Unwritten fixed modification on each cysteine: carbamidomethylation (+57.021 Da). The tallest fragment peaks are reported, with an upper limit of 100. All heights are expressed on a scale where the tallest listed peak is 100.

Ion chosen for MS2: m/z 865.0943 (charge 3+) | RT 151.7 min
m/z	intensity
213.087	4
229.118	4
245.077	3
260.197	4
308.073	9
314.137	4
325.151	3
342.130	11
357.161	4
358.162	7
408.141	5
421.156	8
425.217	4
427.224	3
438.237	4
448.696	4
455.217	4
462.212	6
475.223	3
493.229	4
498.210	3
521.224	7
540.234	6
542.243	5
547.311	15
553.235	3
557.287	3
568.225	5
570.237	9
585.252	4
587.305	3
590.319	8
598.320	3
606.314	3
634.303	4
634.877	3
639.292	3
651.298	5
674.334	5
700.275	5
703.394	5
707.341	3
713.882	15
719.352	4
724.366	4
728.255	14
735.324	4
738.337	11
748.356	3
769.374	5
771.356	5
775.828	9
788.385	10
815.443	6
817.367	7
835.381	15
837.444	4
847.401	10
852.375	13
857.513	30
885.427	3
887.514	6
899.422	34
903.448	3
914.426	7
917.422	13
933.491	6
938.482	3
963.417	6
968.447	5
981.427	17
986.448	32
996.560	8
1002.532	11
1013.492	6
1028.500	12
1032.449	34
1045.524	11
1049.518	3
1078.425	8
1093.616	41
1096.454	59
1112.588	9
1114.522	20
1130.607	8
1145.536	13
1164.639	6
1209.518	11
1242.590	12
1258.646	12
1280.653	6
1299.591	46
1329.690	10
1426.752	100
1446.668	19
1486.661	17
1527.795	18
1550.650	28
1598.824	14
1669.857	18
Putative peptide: CM(ox)IFCPVAATPAQQDALLKDAEK - 90%
Calculated mass: 2592.2386 Da
Share of listed intensity explained: 27%
Bonds covered: 16 of 22
Protein's organism: Toxoplasma gondii
Residues whose order the peaks leave open: C1-M2, P6-V7, A16-L17, D20-K23
Fragment matches:
- y4, 462.212
- y5, 590.319
- y6, 703.394
- y8, 887.514
- y9, 1002.532
- y10, 1130.607
- y11, 1258.646
- y12, 1329.690
- y13, 1426.752
- y13++, 713.882
- y14, 1527.795
- y15, 1598.824
- y16, 1669.857
- y18++, 933.491
- b2, 308.073
- b3, 421.156
- b4, 568.225
- b5, 728.255
- y10-H2O, 1112.588
- y10-NH3++, 557.287

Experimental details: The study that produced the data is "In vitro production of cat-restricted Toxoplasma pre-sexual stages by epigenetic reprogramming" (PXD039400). Organisms in this study: Homo sapiens and Toxoplasma gondii RH. Proteins were subjected to digestion with trypsin. The instrument used was Q Exactive HF.